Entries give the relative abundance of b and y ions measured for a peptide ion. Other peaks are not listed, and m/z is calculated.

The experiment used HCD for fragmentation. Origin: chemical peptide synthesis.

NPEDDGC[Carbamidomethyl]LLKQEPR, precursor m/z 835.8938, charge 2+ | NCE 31
1) 175.119:6.0% [y1]
2) 212.103:18.0% [b2]
3) 272.172:76.0% [y2]
4) 341.146:13.0% [b3]
5) 401.214:20.0% [y3]
6) 456.173:9.0% [b4]
7) 522.287:2.0% [y8(2+)]
8) 529.273:35.0% [y4]
9) 550.798:17.0% [y9(2+)]
10) 571.199:14.0% [b5]
11) 608.311:19.0% [y10(2+)]
12) 628.221:4.0% [b6]
13) 657.368:39.0% [y5]
14) 665.825:14.0% [y11(2+)]
15) 730.346:20.0% [y12(2+)]
16) 770.452:22.0% [y6]
17) 778.872:100.0% [y13(2+)]
18) 788.252:5.0% [b7]
19) 883.536:16.0% [y7]
20) 901.336:7.0% [b8]
21) 1014.420:7.0% [b9]
22) 1043.567:8.0% [y8]
23) 1100.588:36.0% [y9]
24) 1142.515:3.0% [b10]
25) 1215.615:22.0% [y10]
26) 1270.573:5.0% [b11]
27) 1330.642:32.0% [y11]
28) 1399.616:13.0% [b12]
29) 1459.685:11.0% [y12]

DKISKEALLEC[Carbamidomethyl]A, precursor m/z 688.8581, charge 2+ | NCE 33
1) 244.129:24.0% [b2]
2) 250.086:100.0% [y2]
3) 357.213:20.0% [b3]
4) 379.128:11.0% [y3]
5) 443.256:3.0% [b8(2+)]
6) 492.212:3.0% [y4]
7) 499.798:2.0% [b9(2+)]
8) 564.319:3.0% [b10(2+)]
9) 572.340:6.0% [b5]
10) 631.345:2.0% [y11(2+)]
11) 644.334:5.0% [b11(2+)]
12) 701.383:5.0% [b6]
13) 772.420:10.0% [b7]
14) 885.504:16.0% [b8]
15) 933.471:2.0% [y8]
16) 998.588:16.0% [b9]
17) 1020.503:7.0% [y9]
18) 1127.631:12.0% [b10]
19) 1133.587:3.0% [y10]

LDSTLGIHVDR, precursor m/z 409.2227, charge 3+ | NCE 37
1) 175.119:70.0% [y1]
2) 229.118:14.0% [b2]
3) 263.640:52.0% [y4(2+)]
4) 290.146:17.0% [y2]
5) 320.182:5.0% [y5(2+)]
6) 348.693:15.0% [y6(2+)]
7) 389.214:40.0% [y3]
8) 405.235:8.0% [y7(2+)]
9) 455.759:2.0% [y8(2+)]
10) 526.273:71.0% [y4]
11) 639.357:17.0% [y5]
12) 696.379:100.0% [y6]
13) 809.463:31.0% [y7]
14) 910.510:6.0% [y8]

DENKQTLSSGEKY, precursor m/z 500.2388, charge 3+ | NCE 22
1) 182.081:4.0% [y1]
2) 245.077:12.0% [b2]
3) 292.140:5.0% [y5(2+)]
4) 308.140:1.0% [b5(2+)]
5) 310.176:5.0% [y2]
6) 335.656:21.0% [y6(2+)]
7) 358.664:21.0% [b6(2+)]
8) 359.120:1.0% [b3]
9) 392.198:14.0% [y7(2+)]
10) 415.206:11.0% [b7(2+)]
11) 439.219:2.0% [y3]
12) 442.722:1.0% [y8(2+)]
13) 458.722:12.0% [b8(2+)]
14) 487.215:2.0% [b4]
15) 496.240:22.0% [y4]
16) 570.798:3.0% [y10(2+)]
17) 583.272:32.0% [y5]
18) 615.273:5.0% [b5]
19) 627.820:22.0% [y11(2+)]
20) 659.318:1.0% [b12(2+)]
21) 670.304:100.0% [y6]
22) 716.321:43.0% [b6]
23) 783.388:6.0% [y7]
24) 829.405:10.0% [b7]
25) 884.436:1.0% [y8]

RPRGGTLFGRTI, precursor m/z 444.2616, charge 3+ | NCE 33
1) 132.102:28.0% [y1]
2) 205.635:11.0% [b3(2+)]
3) 233.150:15.0% [y2]
4) 234.146:5.0% [b4(2+)]
5) 254.161:9.0% [b2]
6) 297.174:6.0% [y5(2+)]
7) 313.180:45.0% [b6(2+)]
8) 369.722:16.0% [b7(2+)]
9) 443.256:19.0% [b8(2+)]
10) 446.272:55.0% [y4]
11) 471.767:24.0% [b9(2+)]
12) 539.312:6.0% [y10(2+)]
13) 587.838:69.0% [y11(2+)]
14) 593.341:100.0% [y5]
15) 706.425:21.0% [y6]
16) 921.515:13.0% [y9]

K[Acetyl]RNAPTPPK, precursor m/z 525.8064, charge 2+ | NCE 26
1) 147.113:2.0% [y1]
2) 244.166:12.0% [y2]
3) 341.218:94.0% [y3]
4) 355.701:5.0% [b6(2+)]
5) 404.227:8.0% [b7(2+)]
6) 441.257:2.0% [b3]
7) 442.266:2.0% [y4]
8) 452.754:5.0% [b8(2+)]
9) 512.294:8.0% [b4]
10) 539.319:2.0% [y5]
11) 609.347:2.0% [b5]
12) 610.356:1.0% [y6]
13) 710.394:100.0% [b6]
14) 807.447:1.0% [b7]

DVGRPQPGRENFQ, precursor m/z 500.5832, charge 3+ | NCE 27
1) 147.076:10.0% [y1]
2) 215.103:11.0% [b2]
3) 294.145:2.0% [y2]
4) 327.172:2.0% [b6(2+)]
5) 424.206:4.0% [y7(2+)]
6) 428.225:2.0% [b4]
7) 536.762:1.0% [y9(2+)]
8) 603.802:14.0% [b11(2+)]
9) 643.323:100.0% [y11(2+)]
10) 653.337:4.0% [b6]
11) 677.337:14.0% [b12(2+)]
12) 847.406:6.0% [y7]

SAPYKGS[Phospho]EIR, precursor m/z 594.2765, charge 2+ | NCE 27
1) 159.076:5.0% [b2]
2) 175.119:6.0% [y1]
3) 256.129:3.0% [b3]
4) 288.203:9.0% [y2]
5) 417.246:3.0% [y3]
6) 419.193:1.0% [b4]
7) 515.242:100.0% [y8(2+)]
8) 550.760:4.0% [y9(2+)]
9) 641.265:5.0% [y5]
10) 769.360:6.0% [y6]
11) 1013.434:1.0% [b9]
12) 1029.476:7.0% [y8]

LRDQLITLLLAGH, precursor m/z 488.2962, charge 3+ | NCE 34
1) 156.077:65.0% [y1]
2) 213.098:64.0% [y2]
3) 255.655:2.0% [y5(2+)]
4) 257.143:4.0% [b4(2+)]
5) 270.192:3.0% [b2]
6) 284.135:63.0% [y3]
7) 313.685:4.0% [b5(2+)]
8) 370.227:2.0% [b6(2+)]
9) 385.219:7.0% [b3]
10) 397.219:61.0% [y4]
11) 420.751:15.0% [b7(2+)]
12) 477.293:2.0% [b8(2+)]
13) 510.303:49.0% [y5]
14) 513.278:52.0% [b4]
15) 623.388:16.0% [y6]
16) 626.362:100.0% [b5]
17) 724.435:27.0% [y7]
18) 739.446:26.0% [b6]
19) 837.519:2.0% [y8]
20) 840.494:23.0% [b7]
21) 953.578:16.0% [b8]
22) 1066.662:4.0% [b9]